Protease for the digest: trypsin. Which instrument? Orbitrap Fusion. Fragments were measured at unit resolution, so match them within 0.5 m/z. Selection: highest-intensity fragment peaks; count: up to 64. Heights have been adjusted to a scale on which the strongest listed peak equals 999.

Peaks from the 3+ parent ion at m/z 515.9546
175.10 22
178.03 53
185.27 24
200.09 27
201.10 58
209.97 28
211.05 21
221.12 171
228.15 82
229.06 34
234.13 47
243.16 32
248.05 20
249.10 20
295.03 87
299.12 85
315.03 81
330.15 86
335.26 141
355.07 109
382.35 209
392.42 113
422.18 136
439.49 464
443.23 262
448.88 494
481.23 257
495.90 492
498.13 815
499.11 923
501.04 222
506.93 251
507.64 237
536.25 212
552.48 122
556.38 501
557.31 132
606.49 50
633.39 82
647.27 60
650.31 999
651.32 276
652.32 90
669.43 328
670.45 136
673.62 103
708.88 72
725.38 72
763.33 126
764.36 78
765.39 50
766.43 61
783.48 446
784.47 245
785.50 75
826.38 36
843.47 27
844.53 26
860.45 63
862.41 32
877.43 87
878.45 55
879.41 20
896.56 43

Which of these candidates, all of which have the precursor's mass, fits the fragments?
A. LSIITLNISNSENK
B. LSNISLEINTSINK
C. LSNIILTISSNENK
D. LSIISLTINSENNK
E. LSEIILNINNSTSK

E
Number of matched b and y ions: 2 for A, 3 for B, 3 for C, 2 for D and 19 for E.

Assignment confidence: 99%
Fragment matches:
ion	m/z
b2	201.10
y2	234.13
b3	330.15
y3	335.26
y7²⁺	382.35
b7²⁺	392.42
y4	422.18
y8²⁺	439.49
b4	443.23
b8²⁺	448.88
y9²⁺	495.90
y5	536.25
y10²⁺	552.48
b5	556.38
b5 iso1	557.31
b11²⁺	606.49
y6	650.31
y6 iso1	651.32
b6	669.43
b6 iso1	670.45
y12²⁺	673.62
y7	763.33
y7 iso1	764.36
b7-NH3	766.43
b7	783.48
b7 iso1	784.47
y8-NH3	860.45
y8	877.43
y8 iso1	878.45
b8	896.56